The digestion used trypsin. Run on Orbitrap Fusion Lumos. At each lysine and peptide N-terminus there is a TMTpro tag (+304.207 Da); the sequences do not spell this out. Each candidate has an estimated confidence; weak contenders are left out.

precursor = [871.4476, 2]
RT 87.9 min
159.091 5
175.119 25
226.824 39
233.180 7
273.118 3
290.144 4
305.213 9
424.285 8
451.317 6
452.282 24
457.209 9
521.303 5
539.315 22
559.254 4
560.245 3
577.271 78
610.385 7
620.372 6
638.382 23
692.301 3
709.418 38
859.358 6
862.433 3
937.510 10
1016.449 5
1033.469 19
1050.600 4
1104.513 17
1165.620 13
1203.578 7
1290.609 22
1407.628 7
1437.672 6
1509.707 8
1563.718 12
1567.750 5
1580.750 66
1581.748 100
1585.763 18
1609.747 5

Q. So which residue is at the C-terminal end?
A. R, that is, arginine.

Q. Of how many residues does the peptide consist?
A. It has 12 residues.

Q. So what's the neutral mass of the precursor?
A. 1740.881 Da, where the mass equals 2 times (m/z − 1.00728).

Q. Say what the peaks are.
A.
175.12 y1 +R
290.14 y2 +D
577.27 y4 +WT
692.30 y5 +D
1033.47 y8 +PML
1104.51 y9 +A
1203.58 y10 +V
1290.61 y11 +S
452.28 b1 +F
539.32 b2 +S
638.38 b3 +V
709.42 b4 +A
937.51 b6 +PM
1050.60 b7 +L
1165.62 b8 +D
273.12 y2-NH3
560.25 y4-NH3
1016.45 y8-NH3
521.30 b2-H2O
620.37 b3-H2O
424.29 a1
610.39 a3
862.43 parent-H2O²⁺
457.21 internal PMLD
159.09 W immonium
305.21 cleaved tag

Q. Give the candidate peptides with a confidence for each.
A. FSVAPMLDWTDR, 99%

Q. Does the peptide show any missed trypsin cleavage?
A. Zero missed sites.

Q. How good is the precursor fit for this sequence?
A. The error is -1.3 ppm relative to the theoretical m/z of 871.4488.